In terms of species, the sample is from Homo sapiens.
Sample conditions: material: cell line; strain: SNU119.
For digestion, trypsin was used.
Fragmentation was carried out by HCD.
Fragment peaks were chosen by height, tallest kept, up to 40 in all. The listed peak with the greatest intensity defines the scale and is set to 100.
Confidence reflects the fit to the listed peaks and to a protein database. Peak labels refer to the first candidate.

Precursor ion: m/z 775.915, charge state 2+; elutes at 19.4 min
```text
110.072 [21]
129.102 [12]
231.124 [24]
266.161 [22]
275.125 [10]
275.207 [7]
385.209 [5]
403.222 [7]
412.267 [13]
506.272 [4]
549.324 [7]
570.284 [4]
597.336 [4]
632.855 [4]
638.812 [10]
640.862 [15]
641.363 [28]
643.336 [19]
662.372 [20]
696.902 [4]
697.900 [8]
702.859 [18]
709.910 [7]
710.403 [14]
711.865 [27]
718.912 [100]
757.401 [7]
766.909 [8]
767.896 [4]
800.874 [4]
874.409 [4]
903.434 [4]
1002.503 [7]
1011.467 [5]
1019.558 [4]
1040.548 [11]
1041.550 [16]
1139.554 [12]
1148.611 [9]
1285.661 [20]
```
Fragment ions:
ion	m/z
immonium H	110.072
y1-H2O	129.102
b2	266.161
HH internal	275.125
y2	275.207
b3-H2O	385.209
b3	403.222
y3	412.267
y4	549.324
b9(2+)	570.284
b10(2+)	638.812
y10(2+)	643.336
b11(2+)	702.859
y11(2+)	711.865
precursor-H2O(2+)	766.909
b7	903.434
b8	1002.503
y8	1019.558
b9	1139.554
y9	1148.611
y10	1285.661
Sequence: KHHEEEIVHHKK (confidence 0.99)
Modifications: none
Elemental formula: C68H107N23O19
Calculated mass: 1549.8114 Da
Matched intensity: 47%
Bonds covered: 9 of 11
Taxon: Homo sapiens
Residues whose order the peaks leave open: E5-I7